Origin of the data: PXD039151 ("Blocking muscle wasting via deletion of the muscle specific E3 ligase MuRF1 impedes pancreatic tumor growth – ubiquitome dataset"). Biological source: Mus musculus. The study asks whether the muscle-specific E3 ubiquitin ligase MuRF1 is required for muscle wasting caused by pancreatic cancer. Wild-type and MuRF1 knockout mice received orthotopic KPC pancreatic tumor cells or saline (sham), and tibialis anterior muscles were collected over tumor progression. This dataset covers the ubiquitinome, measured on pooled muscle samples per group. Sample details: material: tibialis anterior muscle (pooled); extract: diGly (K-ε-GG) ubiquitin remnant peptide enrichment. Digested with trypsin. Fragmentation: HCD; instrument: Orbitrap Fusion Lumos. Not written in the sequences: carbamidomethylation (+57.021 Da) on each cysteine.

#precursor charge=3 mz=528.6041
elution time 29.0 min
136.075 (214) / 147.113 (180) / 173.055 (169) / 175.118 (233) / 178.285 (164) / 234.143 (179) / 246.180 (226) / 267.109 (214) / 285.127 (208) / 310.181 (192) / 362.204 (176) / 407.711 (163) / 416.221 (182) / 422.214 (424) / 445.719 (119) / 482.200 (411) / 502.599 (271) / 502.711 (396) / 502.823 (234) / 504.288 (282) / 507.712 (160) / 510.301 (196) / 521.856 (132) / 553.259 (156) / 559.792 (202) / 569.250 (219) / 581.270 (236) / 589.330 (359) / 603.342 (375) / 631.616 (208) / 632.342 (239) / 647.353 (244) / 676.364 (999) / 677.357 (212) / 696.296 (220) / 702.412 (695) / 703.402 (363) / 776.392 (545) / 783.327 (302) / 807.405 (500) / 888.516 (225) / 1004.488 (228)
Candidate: HESQVDSVVK[GG]DVK [very likely]
PTMs: a diglycine remnant of ubiquitin on K10 | Theoretical neutral mass: 1582.7951 Da | Mass error: -2.9 ppm | Backbone bonds with an ion: 9 of 12 | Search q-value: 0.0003 | Protein: Receptor expression-enhancing protein 5 (Reep5, Q60870) | Organism: Mus musculus | Precursor neutral mass: 1582.790 Da
Assigned peaks: 702.412 = y5, 482.200 = b4, 603.342 = y4, 783.327 = b7, 581.270 = b5, 246.180 = y2, 888.516 = y7, 696.296 = b6, 267.109 = b2, 147.113 = y1